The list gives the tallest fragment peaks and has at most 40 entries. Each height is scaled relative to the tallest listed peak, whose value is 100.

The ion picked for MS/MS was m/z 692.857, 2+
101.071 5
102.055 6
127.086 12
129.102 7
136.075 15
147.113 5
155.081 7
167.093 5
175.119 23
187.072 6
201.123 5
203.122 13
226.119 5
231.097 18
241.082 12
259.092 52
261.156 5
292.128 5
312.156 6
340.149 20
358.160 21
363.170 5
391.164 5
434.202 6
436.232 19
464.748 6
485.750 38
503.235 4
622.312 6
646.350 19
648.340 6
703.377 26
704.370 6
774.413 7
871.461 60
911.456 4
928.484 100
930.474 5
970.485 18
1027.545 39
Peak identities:
- 102.055: a1
- 127.086: internal GP-CO
- 155.081: internal GP
- 175.119: y1
- 226.119: internal GPA
- 231.097: a2
- 241.082: b2-H2O
- 259.092: b2
- 340.149: b3-H2O
- 358.160: b3
- 436.232: y9²⁺
- 464.748: y10²⁺
- 646.350: y6
- 703.377: y7
- 774.413: y8
- 871.461: y9
- 911.456: y10-NH3
- 928.484: y10
- 1027.545: y11
Likeliest peptide: EEVVGPAGPTTATR
Estimated confidence: 0.99
Formula: C58H97N17O22 | Calculated mass: 1383.6994 Da | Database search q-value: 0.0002 | Observed mass: 1383.699 Da

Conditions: Protein cleavage by trypsin. Run on Q Exactive, fragmented with HCD.